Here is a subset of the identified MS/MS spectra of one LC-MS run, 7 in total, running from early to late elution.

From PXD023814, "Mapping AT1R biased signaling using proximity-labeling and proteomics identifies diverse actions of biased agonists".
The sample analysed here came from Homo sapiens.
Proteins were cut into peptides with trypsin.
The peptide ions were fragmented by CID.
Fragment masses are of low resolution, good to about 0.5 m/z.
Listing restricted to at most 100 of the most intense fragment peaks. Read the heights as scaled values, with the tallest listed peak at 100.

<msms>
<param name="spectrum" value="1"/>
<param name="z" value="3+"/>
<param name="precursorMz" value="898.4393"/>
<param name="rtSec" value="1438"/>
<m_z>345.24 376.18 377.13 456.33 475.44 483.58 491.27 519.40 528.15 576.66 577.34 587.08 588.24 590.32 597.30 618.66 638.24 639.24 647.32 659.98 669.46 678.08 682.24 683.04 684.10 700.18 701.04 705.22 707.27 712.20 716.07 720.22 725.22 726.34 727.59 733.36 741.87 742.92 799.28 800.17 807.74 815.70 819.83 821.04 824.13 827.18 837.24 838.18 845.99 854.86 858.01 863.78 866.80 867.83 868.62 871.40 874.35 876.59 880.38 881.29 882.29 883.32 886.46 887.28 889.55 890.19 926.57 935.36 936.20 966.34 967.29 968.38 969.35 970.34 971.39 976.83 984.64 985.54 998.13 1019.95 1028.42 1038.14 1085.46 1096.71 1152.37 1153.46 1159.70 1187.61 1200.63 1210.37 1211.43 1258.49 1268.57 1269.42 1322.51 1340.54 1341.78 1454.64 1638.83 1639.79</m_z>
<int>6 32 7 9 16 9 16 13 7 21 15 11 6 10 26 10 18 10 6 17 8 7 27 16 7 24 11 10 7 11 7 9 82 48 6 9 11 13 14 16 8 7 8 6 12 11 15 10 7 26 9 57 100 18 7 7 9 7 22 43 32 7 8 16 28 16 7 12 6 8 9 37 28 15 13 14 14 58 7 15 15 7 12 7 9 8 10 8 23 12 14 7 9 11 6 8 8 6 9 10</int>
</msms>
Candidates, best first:
* [TMT6plex]-DNQIHEADTTENQSGVSFDK[TMT6plex]	near certain, 99%
Precursor mass error: -0.8 ppm
Bond coverage: 17 of 19
From protein: Sodium/potassium-transporting ATPase subunit alpha-1 (ATP1A1, P05023)
Taxon: Homo sapiens
Marked peaks: 345.24 b1 | 376.18 y1 | 377.13 y1 iso1 | 483.58 b6²⁺ | 491.27 y2 | 519.40 b7²⁺ | 576.66 b8²⁺ | 587.08 b3 | 638.24 y3 | 639.24 y3 iso1 | 678.08 b10²⁺ | 682.24 b4-H2O | 700.18 b4 | 701.04 b4 iso1 | 707.27 y4-H2O | 725.22 y4 | 726.34 y4 iso1 | 733.36 b11-H2O²⁺ | 799.28 b12²⁺ | 837.24 b5 | 838.18 b5 iso1 | 863.78 b13²⁺ | 881.29 y6 | 935.36 b15²⁺ | 966.34 b6 | 968.38 y7 | 969.35 y7 iso1 | 1028.42 b17²⁺ | 1152.37 b8 | 1159.70 b19²⁺ | 1210.37 y9 | 1322.51 y10-NH3

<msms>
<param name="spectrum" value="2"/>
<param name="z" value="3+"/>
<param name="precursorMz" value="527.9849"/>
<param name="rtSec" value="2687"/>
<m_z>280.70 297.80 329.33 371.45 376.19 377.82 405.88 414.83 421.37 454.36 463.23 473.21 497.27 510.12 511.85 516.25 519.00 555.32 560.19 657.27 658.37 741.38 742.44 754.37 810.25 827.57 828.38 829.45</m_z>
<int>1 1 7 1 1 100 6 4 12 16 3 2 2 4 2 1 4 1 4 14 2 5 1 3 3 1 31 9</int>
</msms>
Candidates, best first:
* [TMT6plex]-VPAPFSPPPSK[TMT6plex]	near certain, 99%
Precursor mass error: -0.2 ppm
Bond coverage: 6 of 10
From protein: NHS-like protein 3 (NHSL3, Q9P206)
Taxon: Homo sapiens
Marked peaks: 376.19 y1 | 377.82 y5²⁺ | 405.88 b6-H2O²⁺ | 414.83 b6²⁺ | 421.37 y6²⁺ | 454.36 b7-H2O²⁺ | 463.23 y2 | 497.27 b3 | 657.27 y4 | 658.37 y4 iso1 | 741.38 b5 | 742.44 b5 iso1 | 754.37 y5 | 828.38 b6 | 829.45 b6 iso1

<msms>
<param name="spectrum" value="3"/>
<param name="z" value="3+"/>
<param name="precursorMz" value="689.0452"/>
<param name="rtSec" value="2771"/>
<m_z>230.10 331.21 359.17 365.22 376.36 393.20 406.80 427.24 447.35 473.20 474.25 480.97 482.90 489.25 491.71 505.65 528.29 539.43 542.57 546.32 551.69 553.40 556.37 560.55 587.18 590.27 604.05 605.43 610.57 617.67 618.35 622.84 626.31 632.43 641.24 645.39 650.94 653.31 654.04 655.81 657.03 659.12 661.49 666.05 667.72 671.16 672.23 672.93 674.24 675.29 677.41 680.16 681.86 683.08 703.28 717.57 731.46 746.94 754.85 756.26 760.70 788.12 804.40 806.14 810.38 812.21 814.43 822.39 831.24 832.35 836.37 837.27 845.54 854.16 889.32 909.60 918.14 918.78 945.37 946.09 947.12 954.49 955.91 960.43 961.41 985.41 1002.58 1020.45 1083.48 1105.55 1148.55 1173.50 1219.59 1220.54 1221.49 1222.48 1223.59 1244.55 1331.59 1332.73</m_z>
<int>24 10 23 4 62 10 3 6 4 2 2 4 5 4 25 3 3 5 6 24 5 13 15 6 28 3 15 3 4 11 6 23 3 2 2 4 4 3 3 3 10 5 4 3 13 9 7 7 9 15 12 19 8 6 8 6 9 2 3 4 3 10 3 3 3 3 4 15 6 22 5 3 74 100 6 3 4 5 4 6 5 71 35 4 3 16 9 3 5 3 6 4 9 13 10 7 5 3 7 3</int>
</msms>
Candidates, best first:
* [TMT6plex]-EPTQAVVEEQVLDK[TMT6plex] and a sodium ion in place of a proton (+21.982 Da), position not fixed by the fragments	very likely, 90%
From protein: Band 4.1-like protein 2 (EPB41L2, O43491)
Taxon: Homo sapiens
Marked peaks: 331.21 a1 | 359.17 b1 | 376.36 y1 | 553.40 b8²⁺ | 556.37 y7²⁺ | 587.18 y3-NH3 | 617.67 b9²⁺ | 681.86 b10²⁺ or y10-H2O²⁺ | 703.28 y4 | 731.46 b11²⁺ | 754.85 y11²⁺ | 756.26 b5 | 788.12 b12²⁺ | 845.54 b13²⁺ | 854.16 y13²⁺ | 954.49 b7 | 960.43 y6 | 961.41 y6 iso1 | 1105.55 b8

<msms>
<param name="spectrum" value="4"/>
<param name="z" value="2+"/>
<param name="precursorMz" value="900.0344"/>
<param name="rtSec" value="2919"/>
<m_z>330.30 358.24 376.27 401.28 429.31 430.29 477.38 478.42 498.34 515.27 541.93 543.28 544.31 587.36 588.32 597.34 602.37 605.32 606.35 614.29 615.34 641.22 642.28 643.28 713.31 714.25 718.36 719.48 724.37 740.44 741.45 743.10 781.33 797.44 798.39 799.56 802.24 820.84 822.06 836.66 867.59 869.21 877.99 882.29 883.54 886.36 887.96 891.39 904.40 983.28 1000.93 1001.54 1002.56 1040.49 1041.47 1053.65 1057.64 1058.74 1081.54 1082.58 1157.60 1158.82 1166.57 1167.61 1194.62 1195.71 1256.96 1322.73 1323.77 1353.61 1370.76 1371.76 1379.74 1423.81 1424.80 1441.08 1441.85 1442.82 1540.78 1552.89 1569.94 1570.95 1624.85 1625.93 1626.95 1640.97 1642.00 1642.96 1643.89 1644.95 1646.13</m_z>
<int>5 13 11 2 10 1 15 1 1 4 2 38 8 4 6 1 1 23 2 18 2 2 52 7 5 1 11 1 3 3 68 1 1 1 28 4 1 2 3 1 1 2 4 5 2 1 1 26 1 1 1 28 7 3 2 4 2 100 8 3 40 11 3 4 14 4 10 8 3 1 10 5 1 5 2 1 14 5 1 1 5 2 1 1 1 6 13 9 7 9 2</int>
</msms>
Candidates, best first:
* [TMT6plex]-QANVVGPWIQTK[TMT6plex]	near certain, 99%
Precursor mass error: +2.0 ppm
Bond coverage: 10 of 11
From protein: Alpha-actinin-4 (ACTN4, O43707)
Taxon: Homo sapiens
Marked peaks: 330.30 a1 | 358.24 b1 | 376.27 y1 | 401.28 a2 | 429.31 b2 | 430.29 b2 iso1 | 477.38 y2 | 478.42 y2 iso1 | 515.27 a3 | 543.28 b3 | 544.31 b3 iso1 | 587.36 y3-H2O | 588.32 y3-NH3 | 605.32 y3 | 606.35 y3 iso1 | 614.29 a4 | 642.28 b4 | 643.28 b4 iso1 | 718.36 y4 | 719.48 y4 iso1 | 724.37 b5-NH3 | 741.45 b5 | 798.39 b6 | 799.56 b6 iso1 | 1001.54 y6 | 1002.56 y6 iso1 | 1040.49 y7-H2O | 1053.65 a8 | 1058.74 y7 | 1081.54 b8 | 1082.58 b8 iso1 | 1157.60 y8 | 1166.57 a9 | 1194.62 b9 | 1195.71 b9 iso1 | 1322.73 b10 | 1323.77 b10 iso1 | 1370.76 y10 | 1371.76 y10 iso1 | 1441.85 y11 | 1442.82 y11 iso1

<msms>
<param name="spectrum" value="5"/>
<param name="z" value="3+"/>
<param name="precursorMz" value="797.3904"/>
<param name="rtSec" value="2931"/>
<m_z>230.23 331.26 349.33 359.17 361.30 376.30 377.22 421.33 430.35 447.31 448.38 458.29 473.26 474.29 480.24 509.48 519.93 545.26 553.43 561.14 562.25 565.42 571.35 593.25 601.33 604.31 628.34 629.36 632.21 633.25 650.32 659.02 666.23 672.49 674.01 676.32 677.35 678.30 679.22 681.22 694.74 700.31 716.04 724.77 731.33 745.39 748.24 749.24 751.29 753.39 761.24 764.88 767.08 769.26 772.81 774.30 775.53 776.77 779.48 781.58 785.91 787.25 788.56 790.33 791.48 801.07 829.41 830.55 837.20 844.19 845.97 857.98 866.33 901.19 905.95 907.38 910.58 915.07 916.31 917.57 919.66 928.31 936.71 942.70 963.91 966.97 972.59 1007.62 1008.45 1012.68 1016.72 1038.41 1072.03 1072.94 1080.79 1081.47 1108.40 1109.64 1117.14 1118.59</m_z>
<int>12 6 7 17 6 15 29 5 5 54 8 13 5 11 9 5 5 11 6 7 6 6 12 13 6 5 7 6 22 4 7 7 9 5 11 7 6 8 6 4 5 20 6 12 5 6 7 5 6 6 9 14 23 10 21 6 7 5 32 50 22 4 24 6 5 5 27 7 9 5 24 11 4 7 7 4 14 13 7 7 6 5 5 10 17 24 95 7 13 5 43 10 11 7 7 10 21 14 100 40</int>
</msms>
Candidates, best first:
* [TMT6plex]-EVLEEISC[Carbamidomethyl]YPENNDAK[TMT6plex], carrying a sodium ion in place of a proton (+21.982 Da) at an undetermined site	very likely, 90%
From protein: Peripheral plasma membrane protein CASK (CASK, O14936)
Taxon: Homo sapiens
Marked peaks: 331.26 a1 | 359.17 b1 | 376.30 y1 | 447.31 y2 | 448.38 y2 iso1 | 458.29 b2 | 545.26 y3-NH3 | 571.35 b3 | 601.33 y8²⁺ | 676.32 y4 | 700.31 b4 | 724.77 y10²⁺ | 781.58 y11²⁺ | 790.33 y5 | 829.41 b5 | 830.55 b5 iso1 | 845.97 y12²⁺ | 857.98 b12²⁺ | 910.58 y13²⁺ | 915.07 b13²⁺ | 966.97 y14²⁺ | 972.59 b14²⁺ | 1016.72 y15²⁺ | 1038.41 y7

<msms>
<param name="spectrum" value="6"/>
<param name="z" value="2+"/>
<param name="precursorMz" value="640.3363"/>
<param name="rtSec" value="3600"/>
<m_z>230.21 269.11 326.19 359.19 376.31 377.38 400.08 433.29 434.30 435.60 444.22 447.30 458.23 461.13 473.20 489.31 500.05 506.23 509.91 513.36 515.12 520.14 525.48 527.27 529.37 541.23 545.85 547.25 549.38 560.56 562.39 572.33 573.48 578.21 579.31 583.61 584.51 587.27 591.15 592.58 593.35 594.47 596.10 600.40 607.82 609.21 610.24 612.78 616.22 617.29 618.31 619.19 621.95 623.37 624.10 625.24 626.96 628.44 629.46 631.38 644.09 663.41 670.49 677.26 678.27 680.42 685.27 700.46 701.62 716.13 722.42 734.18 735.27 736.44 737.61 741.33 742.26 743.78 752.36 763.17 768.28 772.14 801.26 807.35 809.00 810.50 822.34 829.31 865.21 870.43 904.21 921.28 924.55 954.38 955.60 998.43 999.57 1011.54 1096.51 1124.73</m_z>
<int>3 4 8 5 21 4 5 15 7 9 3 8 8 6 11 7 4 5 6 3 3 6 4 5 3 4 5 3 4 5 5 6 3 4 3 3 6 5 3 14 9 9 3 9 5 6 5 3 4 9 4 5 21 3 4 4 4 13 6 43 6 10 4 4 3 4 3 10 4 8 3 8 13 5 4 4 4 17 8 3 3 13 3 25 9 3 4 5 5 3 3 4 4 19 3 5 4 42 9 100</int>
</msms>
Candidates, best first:
* [TMT6plex]-EVWYFGLH	near certain, 99%
Precursor mass error: -1.5 ppm
Bond coverage: 6 of 7
From protein: Ezrin (EZR, P15311)
Taxon: Homo sapiens
Marked peaks: 269.11 y2 | 326.19 y3 | 359.19 b1 | 458.23 b2 | 473.20 y4 | 631.38 precursor-H2O²⁺ | 807.35 b4 | 822.34 y6 | 954.38 b5 | 1011.54 b6 | 1124.73 b7

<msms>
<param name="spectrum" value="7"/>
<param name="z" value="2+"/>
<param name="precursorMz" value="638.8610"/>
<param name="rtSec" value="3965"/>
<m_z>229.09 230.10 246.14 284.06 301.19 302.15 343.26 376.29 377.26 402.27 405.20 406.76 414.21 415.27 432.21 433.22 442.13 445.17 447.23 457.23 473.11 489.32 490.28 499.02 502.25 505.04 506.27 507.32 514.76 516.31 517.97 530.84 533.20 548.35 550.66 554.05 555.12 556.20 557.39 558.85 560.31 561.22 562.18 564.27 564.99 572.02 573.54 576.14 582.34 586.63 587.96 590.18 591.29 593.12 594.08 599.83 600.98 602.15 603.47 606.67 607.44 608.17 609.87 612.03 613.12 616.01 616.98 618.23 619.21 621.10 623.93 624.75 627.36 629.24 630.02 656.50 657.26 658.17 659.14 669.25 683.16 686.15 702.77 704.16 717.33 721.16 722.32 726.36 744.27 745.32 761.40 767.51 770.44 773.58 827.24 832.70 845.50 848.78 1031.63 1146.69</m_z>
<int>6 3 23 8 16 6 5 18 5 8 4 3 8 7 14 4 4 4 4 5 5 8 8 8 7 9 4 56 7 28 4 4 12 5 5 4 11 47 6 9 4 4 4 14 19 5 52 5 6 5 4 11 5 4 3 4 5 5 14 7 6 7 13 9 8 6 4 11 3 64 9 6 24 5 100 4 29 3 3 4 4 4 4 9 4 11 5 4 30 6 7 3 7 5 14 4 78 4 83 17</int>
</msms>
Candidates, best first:
* [TMT6plex]-LNVTSTWNL	near certain, 99%
Precursor mass error: +3.8 ppm
Bond coverage: 7 of 8
From protein: Propionyl-CoA carboxylase alpha chain, mitochondrial (PCCA, P05165)
Taxon: Homo sapiens
Marked peaks: 229.09 y2-NH3 | 246.14 y2 | 343.26 b1 | 414.21 y3-H2O | 432.21 y3 | 433.22 y3 iso1 | 457.23 b2 | 533.20 y4 | 556.20 b3 | 557.39 b3 iso1 | 602.15 y5-H2O | 630.02 precursor-H2O²⁺ | 657.26 b4 | 658.17 b4 iso1 | 721.16 y6 | 722.32 y6 iso1 | 726.36 b5-H2O | 744.27 b5 | 745.32 b5 iso1 | 845.50 b6 | 1031.63 b7